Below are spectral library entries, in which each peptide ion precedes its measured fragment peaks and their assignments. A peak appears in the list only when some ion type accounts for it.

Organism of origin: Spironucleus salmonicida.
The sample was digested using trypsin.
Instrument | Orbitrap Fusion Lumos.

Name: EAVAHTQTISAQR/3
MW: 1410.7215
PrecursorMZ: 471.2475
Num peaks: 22
173.092 33 a2
175.118 84 y1
183.076 28 b2-H2O
209.103 67 int AH
282.144 33 b3-H2O
286.151 26 y2-NH3
303.177 67 y2
374.214 114 y3
410.699 29 b8-H2O++
444.219 26 y4-NH3
461.246 999 y4
490.239 120 b5-H2O
512.269 31 y9-H2O++
521.276 37 y9++
547.788 29 y10-H2O++
548.289 35 y10-H2O++ isotope
574.330 136 y5
591.289 85 b6-H2O
675.378 125 y6
719.349 170 b7-H2O
820.394 156 b8-H2O
904.482 102 y8
Match confidence: very high